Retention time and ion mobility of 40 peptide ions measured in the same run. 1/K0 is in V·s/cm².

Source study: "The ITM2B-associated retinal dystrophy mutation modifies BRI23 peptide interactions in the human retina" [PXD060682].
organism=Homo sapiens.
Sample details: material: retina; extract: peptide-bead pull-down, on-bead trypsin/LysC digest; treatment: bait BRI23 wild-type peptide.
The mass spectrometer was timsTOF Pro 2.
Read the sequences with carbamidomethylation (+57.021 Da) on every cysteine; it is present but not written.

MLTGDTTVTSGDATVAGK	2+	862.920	17.1	1.098
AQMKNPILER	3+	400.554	15.4	0.755
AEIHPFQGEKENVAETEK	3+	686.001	13.4	0.922
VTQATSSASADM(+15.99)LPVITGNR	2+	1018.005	31.6	1.176
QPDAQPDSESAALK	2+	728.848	11.0	0.979
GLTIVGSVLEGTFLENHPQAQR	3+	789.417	41.9	1.052
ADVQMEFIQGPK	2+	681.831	28.4	0.990
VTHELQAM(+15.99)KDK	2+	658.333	7.5	0.977
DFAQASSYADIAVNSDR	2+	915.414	30.2	1.123
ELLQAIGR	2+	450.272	22.7	0.807
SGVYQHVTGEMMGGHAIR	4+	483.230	20.3	0.836
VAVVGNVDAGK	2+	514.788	12.8	0.839
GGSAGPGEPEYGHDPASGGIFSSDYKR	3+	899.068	21.6	0.977
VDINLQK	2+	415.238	15.0	0.758
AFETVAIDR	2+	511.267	20.1	0.864
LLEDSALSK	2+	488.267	15.5	0.838
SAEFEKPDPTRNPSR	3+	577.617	9.6	0.835
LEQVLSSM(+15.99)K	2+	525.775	18.8	0.862
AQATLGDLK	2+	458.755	14.9	0.819
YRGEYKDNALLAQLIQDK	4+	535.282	33.6	0.853
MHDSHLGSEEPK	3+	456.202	6.1	0.795
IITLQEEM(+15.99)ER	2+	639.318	26.4	0.954
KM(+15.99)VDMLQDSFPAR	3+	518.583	23.4	0.830
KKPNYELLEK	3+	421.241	12.2	0.791
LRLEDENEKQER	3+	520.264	8.0	0.828
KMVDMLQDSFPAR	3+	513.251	28.8	0.826
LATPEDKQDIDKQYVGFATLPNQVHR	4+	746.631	28.0	1.017
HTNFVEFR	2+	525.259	17.2	0.881
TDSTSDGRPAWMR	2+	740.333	16.7	0.992
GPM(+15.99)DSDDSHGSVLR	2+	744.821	11.9	1.012
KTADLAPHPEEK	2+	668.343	7.1	0.947
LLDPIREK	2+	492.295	15.3	0.869
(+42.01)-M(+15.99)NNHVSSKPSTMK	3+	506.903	6.3	0.792
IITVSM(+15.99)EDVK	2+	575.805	25.1	0.899
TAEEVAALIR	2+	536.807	27.3	0.897
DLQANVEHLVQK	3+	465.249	28.1	0.775
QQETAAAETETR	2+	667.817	6.5	0.922
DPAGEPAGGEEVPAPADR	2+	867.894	14.7	1.056
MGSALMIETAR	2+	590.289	24.0	0.901
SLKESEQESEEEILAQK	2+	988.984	20.8	1.146